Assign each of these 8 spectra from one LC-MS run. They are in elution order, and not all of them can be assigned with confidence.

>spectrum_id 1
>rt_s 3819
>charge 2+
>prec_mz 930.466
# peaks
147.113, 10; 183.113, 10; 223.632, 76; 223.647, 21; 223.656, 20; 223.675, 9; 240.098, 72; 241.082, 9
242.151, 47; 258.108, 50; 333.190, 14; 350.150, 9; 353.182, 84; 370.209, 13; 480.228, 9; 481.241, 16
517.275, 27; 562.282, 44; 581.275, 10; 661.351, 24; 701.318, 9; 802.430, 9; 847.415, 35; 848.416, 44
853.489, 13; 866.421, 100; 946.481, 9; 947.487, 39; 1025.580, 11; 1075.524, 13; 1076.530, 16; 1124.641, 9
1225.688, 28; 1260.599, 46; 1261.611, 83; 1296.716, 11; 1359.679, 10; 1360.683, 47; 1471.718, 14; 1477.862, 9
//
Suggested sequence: EQLQVGQEVGEVSNDVK isolated at M+2
Confidence: firm, 99%
Observed mass: 1858.917 Da (M+2 peak); Order taken from the database: E1-Q2, L3-Q4, G6-Q7, G10-E11, S13-V16
Annotated peaks:
147.11  y1
240.10  b2-18
241.08  b2-17
258.11  b2
353.18  b3-18
370.21  QLQ internal
481.24  b4-18
562.28  y5
661.35  y6
847.42  y8
848.42  y8 isotope
946.48  y9
947.49  y9 isotope
1075.52  y10
1076.53  y10 isotope
1260.60  y12
1261.61  y12 isotope
1359.68  y13
1360.68  y13 isotope

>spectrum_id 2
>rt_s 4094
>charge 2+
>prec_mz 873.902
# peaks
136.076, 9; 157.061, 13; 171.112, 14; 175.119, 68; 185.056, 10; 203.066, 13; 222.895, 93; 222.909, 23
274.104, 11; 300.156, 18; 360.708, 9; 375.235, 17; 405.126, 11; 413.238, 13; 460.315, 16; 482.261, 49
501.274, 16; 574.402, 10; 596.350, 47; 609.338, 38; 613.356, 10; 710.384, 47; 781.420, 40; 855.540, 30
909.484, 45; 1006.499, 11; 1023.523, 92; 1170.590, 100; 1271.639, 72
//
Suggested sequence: SDSDATFNQATSFVSR(+14.02)
Confidence: fair, 70%
Alternatives: another sequence or form [speculative, 30%]
Observed mass: 1745.789 Da
Annotated peaks:
185.06  b2-18
203.07  b2
274.10  SDA internal
375.24  y3
405.13  b4
609.34  y5
710.38  y6
781.42  y7
909.48  y8
1006.50  y9-17
1023.52  y9
1170.59  y10
1271.64  y11

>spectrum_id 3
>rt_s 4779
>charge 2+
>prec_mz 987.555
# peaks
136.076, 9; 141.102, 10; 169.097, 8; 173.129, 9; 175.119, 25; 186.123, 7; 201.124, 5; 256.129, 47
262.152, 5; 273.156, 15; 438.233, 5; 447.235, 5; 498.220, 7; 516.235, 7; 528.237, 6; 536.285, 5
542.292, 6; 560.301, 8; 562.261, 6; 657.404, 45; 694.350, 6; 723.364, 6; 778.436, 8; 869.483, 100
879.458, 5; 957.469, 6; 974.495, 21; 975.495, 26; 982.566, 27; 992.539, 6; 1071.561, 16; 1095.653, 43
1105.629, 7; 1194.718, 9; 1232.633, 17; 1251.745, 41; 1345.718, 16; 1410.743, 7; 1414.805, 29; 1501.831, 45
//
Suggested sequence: SISK(+57.02)SYGVLIPDQGIALR
Confidence: fair, 75%
Alternatives: another sequence or form [speculative, 25%]
Observed mass: 1973.095 Da
Annotated peaks:
136.08  imm. Y
173.13  a2
175.12  y1
201.12  b2
273.16  SK(+57.02) internal
542.29  b5-18
560.30  b5
657.40  y6
723.36  b6
869.48  y8
879.46  b8
982.57  y9
992.54  b9
1095.65  y10
1105.63  b10
1194.72  y11
1251.75  y12
1414.81  y13
1501.83  y14

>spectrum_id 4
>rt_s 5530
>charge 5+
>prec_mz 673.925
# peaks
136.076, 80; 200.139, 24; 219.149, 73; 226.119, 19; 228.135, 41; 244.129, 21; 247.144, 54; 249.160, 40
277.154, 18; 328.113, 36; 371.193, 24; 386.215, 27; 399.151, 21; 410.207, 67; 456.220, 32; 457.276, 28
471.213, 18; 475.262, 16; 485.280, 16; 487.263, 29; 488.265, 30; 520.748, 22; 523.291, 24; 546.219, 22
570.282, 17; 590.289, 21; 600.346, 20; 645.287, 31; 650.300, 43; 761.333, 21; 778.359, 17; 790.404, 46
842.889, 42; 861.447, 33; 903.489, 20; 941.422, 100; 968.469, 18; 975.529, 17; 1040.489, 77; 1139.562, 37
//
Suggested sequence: FVYLMGADDVNLDKVPDDAFVVYQGHHGDK isolated at M+1
Confidence: good, 90%
Observed mass: 3364.589 Da (M+1 peak); Order taken from the database: F1-V2, M5-V15, P16-F20, G25-H26, H27-K30
Annotated peaks:
136.08  imm. Y
200.14  NL-28 internal
219.15  a2
228.14  NL internal
244.13  y2-18
247.14  b2
249.16  YL-28 internal
277.15  YL internal
328.11  PDD internal
399.15  PDDA internal
410.21  b3
456.22  y4
471.21  y8(2+)
520.75  y9(2+)
523.29  b4
546.22  PDDAF internal
570.28  y10(2+)
645.29  PDDAFV internal
650.30  y6
761.33  y7-17
778.36  y7
842.89  y15(2+)
941.42  y8
1040.49  y9
1139.56  y10

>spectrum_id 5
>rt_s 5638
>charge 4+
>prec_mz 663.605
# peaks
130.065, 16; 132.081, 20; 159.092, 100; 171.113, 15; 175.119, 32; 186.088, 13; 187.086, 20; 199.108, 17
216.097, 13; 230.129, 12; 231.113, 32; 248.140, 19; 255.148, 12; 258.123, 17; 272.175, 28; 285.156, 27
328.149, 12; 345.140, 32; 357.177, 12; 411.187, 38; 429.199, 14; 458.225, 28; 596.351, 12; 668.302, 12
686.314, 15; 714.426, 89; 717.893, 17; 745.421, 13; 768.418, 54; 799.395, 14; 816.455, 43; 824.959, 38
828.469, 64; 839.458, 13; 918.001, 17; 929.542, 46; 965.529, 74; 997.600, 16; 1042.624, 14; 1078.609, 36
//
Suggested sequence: QFPSE(+14.02)TIWITNEIIHNPTVNKR
Confidence: speculative, 35%
Alternatives: another sequence or form [fair, 65%]
Observed mass: 2650.391 Da
Annotated peaks:
159.09  imm. W
171.11  PT-28 internal
175.12  y1
199.11  PT internal
216.10  TN internal
248.14  a2
258.12  b2-18
328.15  PSE(+14.02) internal
345.14  TNE internal
357.18  NEI internal
429.20  PSE(+14.02)T internal
458.23  ITNE internal
596.35  y10(2+)
686.31  b6-18
714.43  y6
717.89  y12(2+)
768.42  y13(2+)
799.40  b7-18
824.96  y14(2+)
828.47  y7
918.00  y15(2+)
965.53  y8
1078.61  y9

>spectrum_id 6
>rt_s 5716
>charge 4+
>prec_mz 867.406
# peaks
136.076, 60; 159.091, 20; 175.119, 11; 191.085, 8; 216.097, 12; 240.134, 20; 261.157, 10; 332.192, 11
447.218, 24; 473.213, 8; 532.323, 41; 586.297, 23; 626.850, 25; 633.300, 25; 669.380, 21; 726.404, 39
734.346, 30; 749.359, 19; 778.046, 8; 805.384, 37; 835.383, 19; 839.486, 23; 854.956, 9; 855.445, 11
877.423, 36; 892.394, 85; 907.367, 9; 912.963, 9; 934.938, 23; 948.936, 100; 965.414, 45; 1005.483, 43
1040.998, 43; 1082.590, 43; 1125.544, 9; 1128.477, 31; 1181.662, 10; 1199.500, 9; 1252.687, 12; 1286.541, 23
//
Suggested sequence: ATYHLYQPEQHNWDLLAVSAYC(+57.02)ATWDANK isolated at M+1
Confidence: firm, 99%
Observed mass: 3465.595 Da (M+1 peak); Order taken from the database: A1-H4, P8-D14, N28-K29
Annotated peaks:
136.08  imm. Y
159.09  imm. W
261.16  y2
332.19  y3
447.22  y4
473.21  b4
586.30  b5
633.30  y5
734.35  y6
749.36  b6
805.38  y7
877.42  b7
892.39  b14(2+)
948.94  b15(2+)
965.41  y8
1005.48  b16(2+)
1041.00  b17(2+)
1125.54  b19-17(2+)
1128.48  y9
1199.50  y10
1286.54  y11

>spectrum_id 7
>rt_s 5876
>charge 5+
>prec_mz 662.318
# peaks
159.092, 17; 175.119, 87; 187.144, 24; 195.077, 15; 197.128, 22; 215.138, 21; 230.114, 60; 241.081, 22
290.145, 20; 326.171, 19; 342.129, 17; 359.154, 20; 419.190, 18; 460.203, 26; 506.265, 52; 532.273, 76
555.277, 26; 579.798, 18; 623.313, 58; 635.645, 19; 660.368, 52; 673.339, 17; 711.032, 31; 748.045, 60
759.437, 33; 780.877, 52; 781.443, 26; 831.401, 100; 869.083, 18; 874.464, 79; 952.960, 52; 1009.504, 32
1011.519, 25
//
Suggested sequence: TQETLEEGC(+57.02)QLIDKTWESFHDVKLEDR isolated at M+1
Confidence: firm, 99%
Observed mass: 3306.554 Da (M+1 peak); Order taken from the database: T1-Q2, L5-E6, E7-Q10, D13-K14, W16-E17
Annotated peaks:
159.09  imm. W
175.12  y1
187.14  TL-28 internal
197.13  TL-18 internal
215.14  TL internal
230.11  b2
290.15  y2
342.13  b3-17
359.15  b3
419.19  y3
460.20  b4
506.27  y8(2+)
532.27  y4
555.28  b5-18
579.80  y9(2+)
623.31  y10(2+)
635.65  y15(3+)
660.37  y5
673.34  y16(3+)
711.03  y17(3+)
759.44  y6
780.88  y12(2+)
831.40  y13(2+)
869.08  y21(3+)
874.46  y7
952.96  y15(2+)
1009.50  y16(2+)
1011.52  y8

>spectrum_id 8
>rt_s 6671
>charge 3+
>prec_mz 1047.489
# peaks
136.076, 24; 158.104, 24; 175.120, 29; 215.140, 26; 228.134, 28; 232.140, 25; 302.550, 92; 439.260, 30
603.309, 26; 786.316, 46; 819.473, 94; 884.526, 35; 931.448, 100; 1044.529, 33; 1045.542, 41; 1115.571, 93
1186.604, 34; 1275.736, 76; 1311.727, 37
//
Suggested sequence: GYGFVC(+57.02)YSTKEEMESALAALNDVELEGR isolated at M+2
Confidence: good, 90%
Observed mass: 3139.445 Da (M+2 peak); Order taken from the database: G1-L17, N21-V23, E24-E26
Annotated peaks:
136.08  imm. Y
175.12  y1
228.13  LN internal
232.14  y2
603.31  y5
931.45  y8
1044.53  y9
1115.57  y10
1186.60  y11

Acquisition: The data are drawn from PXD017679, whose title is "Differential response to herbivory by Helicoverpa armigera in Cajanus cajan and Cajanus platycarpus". Taxon: Cajanus cajan. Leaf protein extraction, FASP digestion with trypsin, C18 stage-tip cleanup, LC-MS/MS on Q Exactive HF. Sample details: material: leaf. Proteolytic enzyme: trypsin. MS instrument: Q Exactive HF.